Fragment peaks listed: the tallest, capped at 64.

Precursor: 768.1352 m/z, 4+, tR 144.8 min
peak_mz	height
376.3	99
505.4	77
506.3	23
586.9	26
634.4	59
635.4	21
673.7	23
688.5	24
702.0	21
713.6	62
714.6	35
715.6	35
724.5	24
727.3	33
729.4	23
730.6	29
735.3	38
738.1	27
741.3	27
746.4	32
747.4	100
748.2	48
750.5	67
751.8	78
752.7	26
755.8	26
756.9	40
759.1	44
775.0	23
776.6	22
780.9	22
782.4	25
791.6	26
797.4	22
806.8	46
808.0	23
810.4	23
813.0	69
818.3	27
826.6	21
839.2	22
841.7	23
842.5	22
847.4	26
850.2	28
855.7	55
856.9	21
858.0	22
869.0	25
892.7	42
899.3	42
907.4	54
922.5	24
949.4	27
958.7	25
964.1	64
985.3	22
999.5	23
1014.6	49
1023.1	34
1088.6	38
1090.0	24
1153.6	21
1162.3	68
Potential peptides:
1. (tmt)-QELIEC(cam)VANSDEQLGEMFLEEK(tmt): almost certain
Modified residues: a TMT 6/10/11-plex tag on the N-terminus, carbamidomethylation on C6 and a TMT 6/10/11-plex tag on K22
Chemical formula: C126[13C]8H215N29[15N]2O46S2
Calculated monoisotopic mass: 3068.5088 Da
Explained intensity: 37%
Backbone bonds with an ion: 11 of 21
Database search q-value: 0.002
Organism: Homo sapiens
Precursor neutral mass: 3068.512 Da
Residues the ladder does not order: Q1-I4, E5-V7, A8-N9, S10-D11, E12-G15
What each peak is: y1 +K(tmt) = 376.3 | y2 +E = 505.4 | y3 +E = 634.4 | y4 +L = 747.4 | y11^2 = 791.6 | y13^2 +SD = 892.7 | y15^2 +AN = 985.3 | b4 = 713.6 | b15^2 = 958.7 | b16^2 +E = 1023.1 | b17^2 +M = 1088.6 | b18^2 +F = 1162.3 | y4-H2O = 729.4 | y11-H2O^2 = 782.4 | y14^2 or b15-H2O^2 = 949.4 | y2 13C = 506.3 | y3 13C = 635.4 | b4 13C = 714.6 | y4 13C = 748.2

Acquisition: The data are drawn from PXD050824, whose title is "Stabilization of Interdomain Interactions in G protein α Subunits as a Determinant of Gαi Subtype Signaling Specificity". Sample source (organism): Homo sapiens. The sample was digested using trypsin. Acquisition details: instrument Orbitrap Fusion, fragmentation CID. Low-resolution MS/MS; allow 0.5 m/z on fragment masses.